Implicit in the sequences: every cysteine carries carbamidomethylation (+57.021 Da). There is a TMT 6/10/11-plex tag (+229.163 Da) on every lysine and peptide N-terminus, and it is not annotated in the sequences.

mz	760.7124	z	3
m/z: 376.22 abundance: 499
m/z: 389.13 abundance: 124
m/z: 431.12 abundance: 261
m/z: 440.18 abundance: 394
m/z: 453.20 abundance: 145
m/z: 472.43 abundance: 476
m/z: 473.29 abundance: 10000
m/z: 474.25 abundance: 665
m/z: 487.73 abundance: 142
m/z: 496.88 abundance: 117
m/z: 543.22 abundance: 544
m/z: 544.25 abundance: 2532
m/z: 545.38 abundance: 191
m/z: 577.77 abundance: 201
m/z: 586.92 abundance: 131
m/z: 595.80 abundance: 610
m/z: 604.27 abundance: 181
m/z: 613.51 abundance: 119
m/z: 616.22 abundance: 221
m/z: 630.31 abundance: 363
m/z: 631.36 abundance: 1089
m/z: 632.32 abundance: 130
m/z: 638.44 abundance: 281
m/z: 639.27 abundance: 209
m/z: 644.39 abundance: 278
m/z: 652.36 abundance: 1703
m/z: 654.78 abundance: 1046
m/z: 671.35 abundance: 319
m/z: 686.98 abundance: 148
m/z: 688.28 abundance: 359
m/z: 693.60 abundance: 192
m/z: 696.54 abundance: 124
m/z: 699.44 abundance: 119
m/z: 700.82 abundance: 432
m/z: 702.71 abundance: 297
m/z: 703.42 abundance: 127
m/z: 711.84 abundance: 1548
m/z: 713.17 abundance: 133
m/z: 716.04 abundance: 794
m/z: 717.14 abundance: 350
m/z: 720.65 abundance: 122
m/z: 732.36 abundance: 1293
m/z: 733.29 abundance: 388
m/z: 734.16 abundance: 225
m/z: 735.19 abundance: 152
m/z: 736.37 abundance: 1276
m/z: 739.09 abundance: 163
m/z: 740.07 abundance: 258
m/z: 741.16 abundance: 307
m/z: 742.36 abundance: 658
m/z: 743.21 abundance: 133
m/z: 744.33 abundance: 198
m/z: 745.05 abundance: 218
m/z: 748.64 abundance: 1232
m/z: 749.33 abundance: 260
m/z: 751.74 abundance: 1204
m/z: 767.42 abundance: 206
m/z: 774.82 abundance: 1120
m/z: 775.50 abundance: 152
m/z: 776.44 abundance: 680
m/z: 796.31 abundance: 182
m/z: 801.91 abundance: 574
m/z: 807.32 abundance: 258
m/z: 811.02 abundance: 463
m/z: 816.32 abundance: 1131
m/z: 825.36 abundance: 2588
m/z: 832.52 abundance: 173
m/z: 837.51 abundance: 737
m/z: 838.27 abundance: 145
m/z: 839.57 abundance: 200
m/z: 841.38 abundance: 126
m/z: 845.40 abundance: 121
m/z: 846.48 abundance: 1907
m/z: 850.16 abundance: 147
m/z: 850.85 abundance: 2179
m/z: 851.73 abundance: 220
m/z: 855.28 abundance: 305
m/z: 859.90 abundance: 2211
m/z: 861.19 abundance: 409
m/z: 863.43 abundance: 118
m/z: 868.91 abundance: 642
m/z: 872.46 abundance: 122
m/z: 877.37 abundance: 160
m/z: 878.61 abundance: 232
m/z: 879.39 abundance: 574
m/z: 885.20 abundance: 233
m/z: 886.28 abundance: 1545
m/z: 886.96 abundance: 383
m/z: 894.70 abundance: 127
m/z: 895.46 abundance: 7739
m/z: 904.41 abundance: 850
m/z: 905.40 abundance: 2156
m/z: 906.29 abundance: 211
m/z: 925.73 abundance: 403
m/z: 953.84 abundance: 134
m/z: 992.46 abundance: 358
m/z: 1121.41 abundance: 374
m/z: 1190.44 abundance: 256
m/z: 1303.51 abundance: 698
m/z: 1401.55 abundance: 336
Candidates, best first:
* EAIQAYS[Phospho]ESLM[Oxidation]TSAPK (confidence 85%)
* EAIQAYSES[Phospho]LM[Oxidation]TSAPK (confidence 15%)
Modifications: phosphorylation on S7 and oxidation on M11
Molecular formula: C90[13C]8H161N20[15N]2O35PS
Theoretical neutral mass: 2279.1162 Da
Matched intensity: 61%
Cleavages seen: 11 of 15
Ions assigned (best match): y1 = 376.22; y2 = 473.29; y3 = 544.25; y4 = 631.36; y5 = 732.36; y6 = 879.39; y6^2+ = 440.18; y7 = 992.46; y10^2+ = 688.28; b3 = 543.22; b4 = 671.35; b5 = 742.36; b6 = 905.40; b10 = 1401.55; b11^2+ = 774.82; b12^2+ = 825.36; b13^2+ = 868.91; b10-98 = 1303.51; b10-98^2+ = 652.36; b12-98^2+ = 776.44; b12-18^2+ = 816.32; b13-18^2+ = 859.90; b14-18^2+ = 895.46; b14^2+ or b15-98^2+ = 904.41; y2 isotope = 474.25; y3 isotope = 545.38; y4 isotope = 632.32; y5 isotope = 733.29; b5 isotope = 743.21; b6 isotope = 906.29

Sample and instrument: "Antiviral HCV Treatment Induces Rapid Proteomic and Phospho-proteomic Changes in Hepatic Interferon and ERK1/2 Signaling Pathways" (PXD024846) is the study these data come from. This sample is of Homo sapiens origin. The study asks how the liver proteome and phosphoproteome change when chronic hepatitis C is treated with direct-acting antivirals. Paired liver biopsies from 8 patients, taken before and immediately after treatment, were TMT-labelled and analysed for global proteins and phosphopeptides. The sample: material: liver biopsy; clinical group: chronic hepatitis C virus infection; treatment: before and after direct-acting antiviral therapy mixed in TMT plex. Spectrometer: Orbitrap Fusion. Low-resolution MS/MS; allow 0.5 m/z on fragment masses.